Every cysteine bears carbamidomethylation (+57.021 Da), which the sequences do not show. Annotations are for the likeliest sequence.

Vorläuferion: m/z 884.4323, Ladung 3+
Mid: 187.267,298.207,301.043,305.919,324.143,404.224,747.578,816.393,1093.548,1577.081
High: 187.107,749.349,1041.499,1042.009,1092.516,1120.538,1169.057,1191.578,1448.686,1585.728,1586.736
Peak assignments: y4 at 404.22, y7 at 749.35, y10 at 1092.52, y11 at 1191.58, y14 at 1448.69, y15 at 1585.73, y20(2+) at 1041.50, y22(2+) at 1120.54, y23(2+) at 1169.06, b2 at 187.11, y20(2+) isotope at 1042.01, y15 isotope at 1586.74
Candidates, best first:
* SVQPSAPQASIHDAAVETIESESAAR [0.90]
Error: -3.2 ppm; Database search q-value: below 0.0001; Organism: Nitrospira moscoviensis; Neutral mass: 2650.275 Da; Stretches of unproven order: S1-V2, S5-A6, P7-I11, D13-A15, E17-I19, E20-E22, S23-R26

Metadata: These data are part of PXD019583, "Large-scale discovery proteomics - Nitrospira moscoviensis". The sample was taken from Nitrospira moscoviensis. The sample: run type: fraction series; strain: M-1; genome: NZ_CP011801.1; material: cells; medium: NOB mineral salts medium with nitrite; setting: membrane bioreactor, steady state; extract: soluble protein fraction, high pH reversed-phase fractionated; fraction: high pH fraction 8. Protease: trypsin. The instrument was Q Exactive.